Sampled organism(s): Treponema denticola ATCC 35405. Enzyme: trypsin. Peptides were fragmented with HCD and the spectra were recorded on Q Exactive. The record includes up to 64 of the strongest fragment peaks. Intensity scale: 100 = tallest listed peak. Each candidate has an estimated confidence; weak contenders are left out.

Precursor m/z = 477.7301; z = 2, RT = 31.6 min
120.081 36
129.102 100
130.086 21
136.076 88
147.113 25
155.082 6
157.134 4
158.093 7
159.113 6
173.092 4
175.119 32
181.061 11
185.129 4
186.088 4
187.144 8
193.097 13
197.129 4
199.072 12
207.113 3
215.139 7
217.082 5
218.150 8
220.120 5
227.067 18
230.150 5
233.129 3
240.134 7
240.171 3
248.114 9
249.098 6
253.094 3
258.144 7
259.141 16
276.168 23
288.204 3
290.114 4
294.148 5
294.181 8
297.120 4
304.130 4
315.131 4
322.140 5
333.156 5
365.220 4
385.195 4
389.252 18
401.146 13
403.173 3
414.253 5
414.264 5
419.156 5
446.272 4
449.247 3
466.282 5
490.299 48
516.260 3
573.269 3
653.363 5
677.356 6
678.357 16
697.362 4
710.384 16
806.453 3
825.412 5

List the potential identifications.
EDGYTITR 0.99

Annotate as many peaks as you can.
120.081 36 ?
129.102 100 ?
130.086 21 ?
136.076 88 Imm-Y
147.113 25 ?
155.082 6 ?
157.134 4 ?
158.093 7 y1-17
159.113 6 ?
173.092 4 ?
175.119 32 y1
181.061 11 ?
185.129 4 ?
186.088 4 ?
187.144 8 ?
193.097 13 ?
197.129 4 ?
199.072 12 ?
207.113 3 ?
215.139 7 ?
217.082 5 a2
218.150 8 ?
220.120 5 ?
227.067 18 b2-18
230.150 5 ?
233.129 3 ?
240.134 7 ?
240.171 3 ?
248.114 9 ?
249.098 6 ?
253.094 3 ?
258.144 7 ?
259.141 16 y2-17
276.168 23 y2
288.204 3 ?
290.114 4 ?
294.148 5 ?
294.181 8 ?
297.120 4 ?
304.130 4 int GYT-18
315.131 4 ?
322.140 5 int GYT
333.156 5 ?
365.220 4 ?
385.195 4 ?
389.252 18 y3
401.146 13 ?
403.173 3 ?
414.253 5 ?
414.264 5 ?
419.156 5 ?
446.272 4 ?
449.247 3 ?
466.282 5 ?
490.299 48 y4
516.260 3 ?
573.269 3 ?
653.363 5 y5
677.356 6 ?
678.357 16 ?
697.362 4 ?
710.384 16 y6
806.453 3 ?
825.412 5 y7